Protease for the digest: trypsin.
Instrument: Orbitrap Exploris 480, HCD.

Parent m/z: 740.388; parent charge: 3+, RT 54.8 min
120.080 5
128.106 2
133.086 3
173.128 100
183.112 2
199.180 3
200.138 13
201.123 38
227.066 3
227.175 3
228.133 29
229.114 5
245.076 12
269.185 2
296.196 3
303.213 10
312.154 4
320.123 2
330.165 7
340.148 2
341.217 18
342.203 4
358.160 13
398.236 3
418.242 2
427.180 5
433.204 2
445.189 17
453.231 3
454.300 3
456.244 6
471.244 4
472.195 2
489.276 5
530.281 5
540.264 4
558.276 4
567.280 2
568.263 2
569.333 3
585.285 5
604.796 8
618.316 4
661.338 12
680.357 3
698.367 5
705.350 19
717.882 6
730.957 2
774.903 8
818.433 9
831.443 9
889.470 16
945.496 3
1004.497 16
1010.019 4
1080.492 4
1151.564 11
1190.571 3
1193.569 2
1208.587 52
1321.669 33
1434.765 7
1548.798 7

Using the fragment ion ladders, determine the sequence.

The neutral mass of the precursor (m/z 740.388, 3+) is 2218.142 Da.

From a start of water plus a proton (19.018), the y ions read from the C-terminal end:
y2 303.213: +284.195 = a mass that would fit K + R
y3 418.242: +115.029 = D
y4 489.276: +71.034 = A
y5 618.316: +129.040 = E
y6 705.350: +87.034 = S
y7 818.433: +113.083 = L/I
y8 889.470: +71.037 = A
y9 1004.497: +115.027 = D
y10 1151.564: +147.067 = F
y11 1208.587: +57.023 = G
y12 1321.669: +113.082 = L/I
y13 1434.765: +113.096 = L/I
y14 1548.798: +114.033 = N
From the end of the y ladder to the whole peptide (MH+): 670.35 = a gap of unknown composition

Stepping through the b ions from the N-terminus, beginning from a proton (1.007):
b2 201.123: +200.116 = a mass that would fit L/I + S, or T + V
b3 330.165: +129.042 = E
b4 445.189: +115.024 = D
b5 558.276: +113.087 = L/I

From b 558.276, y 1548.798 and the neutral mass: 113.08 = L/I

That gives (200.116 Da)EDLLNLLGFDALSEAD(284.195 Da); these steps do not settle the rest. Read L as L or I.

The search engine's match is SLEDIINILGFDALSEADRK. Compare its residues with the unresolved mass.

SL weighs 200.116, for the gap of 200.116.
RK weighs 284.196, for the gap of 284.195.
Calculated mass 2218.148 Da; observed 2218.142 Da.

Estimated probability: 99%
Fragment assignments:
ion	m/z
a2	173.128
y11	1208.587
b2	201.123
y12	1321.669
internal IN	228.133
y6	705.350
internal IIN	341.217
b4	445.189
y9	1004.497
y8	889.470
internal LED	358.160
internal IN-CO	200.138
internal ED	245.076
y12^2+	661.338
y10	1151.564
y2	303.213
y7	818.433
y15^2+	831.443
y11^2+	604.796
y14^2+	774.903
y13	1434.765
y14	1548.798
b3	330.165
internal DIIN	456.244
y13^2+	717.882
imm. F	120.080
y4	489.276
a5	530.281
b4-H2O	427.180
y5	618.316
b5	558.276
b5-H2O	540.264
b3-H2O	312.154
internal DII	342.203
y18^2+	1010.019
internal LEDI	471.244
internal II-CO	199.180
internal NILG	398.236
internal II	227.175
y17^2+	945.496
y11-H2O	1190.571
internal ED-H2O	227.066
internal IINI	454.300
b2-H2O	183.112
internal LED-H2O	340.148
internal LGFD	433.204
internal GFD	320.123
y10-H2O^2+	567.280
y3	418.242